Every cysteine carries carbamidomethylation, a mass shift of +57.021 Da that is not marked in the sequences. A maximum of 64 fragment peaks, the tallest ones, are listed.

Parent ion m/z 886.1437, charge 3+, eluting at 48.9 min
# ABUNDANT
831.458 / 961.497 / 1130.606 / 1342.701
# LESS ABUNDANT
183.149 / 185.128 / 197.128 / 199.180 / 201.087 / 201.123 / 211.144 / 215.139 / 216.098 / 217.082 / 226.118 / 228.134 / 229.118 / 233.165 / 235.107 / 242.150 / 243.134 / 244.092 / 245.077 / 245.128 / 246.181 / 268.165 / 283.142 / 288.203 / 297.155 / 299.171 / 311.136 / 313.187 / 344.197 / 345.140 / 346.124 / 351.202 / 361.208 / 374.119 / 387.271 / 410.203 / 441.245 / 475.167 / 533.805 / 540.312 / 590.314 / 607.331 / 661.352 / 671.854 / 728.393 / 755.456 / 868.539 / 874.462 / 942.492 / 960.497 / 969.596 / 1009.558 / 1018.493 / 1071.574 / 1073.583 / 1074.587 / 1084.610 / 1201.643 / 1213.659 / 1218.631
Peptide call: AAIRPFVLTDEELAGIEGLATQDVK
Match probability: 99%
Monoisotopic mass: 2655.4119 Da
Precursor mass error: -1.0 ppm
Matched intensity: 63%
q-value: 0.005
Observed mass: 2655.409 Da
Stretches of unproven order: A1-V7, G18-L19, T21-Q22, V24-K25
Assigned peaks:
185.128 AI internal
197.128 LT-H2O internal
215.139 LT internal
216.098 QD-CO internal
217.082 TD internal
242.150 LAG internal
243.134 EL internal
244.092 QD internal
245.077 DE internal
245.128 PF internal
246.181 y2+
344.197 PFV internal
345.140 TQD internal
346.124 TDE internal
361.208 y3+
374.119 DEE internal
475.167 TDEE internal
533.805 b10-H2O++
590.314 y5+
607.331 b11++
661.352 y6+
671.854 b12++
728.393 b13++
755.456 b7+
831.458 y8+
868.539 b8+
942.492 y9-H2O+
960.497 y9+
969.596 b9+
1073.583 y10+
1074.587 y10+ iso1
1084.610 b10+
1130.606 y11+
1201.643 y12+
1213.659 b11+
1342.701 b12+

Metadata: Proteins were digested with trypsin. Instrument: Q Exactive (fragmentation by HCD).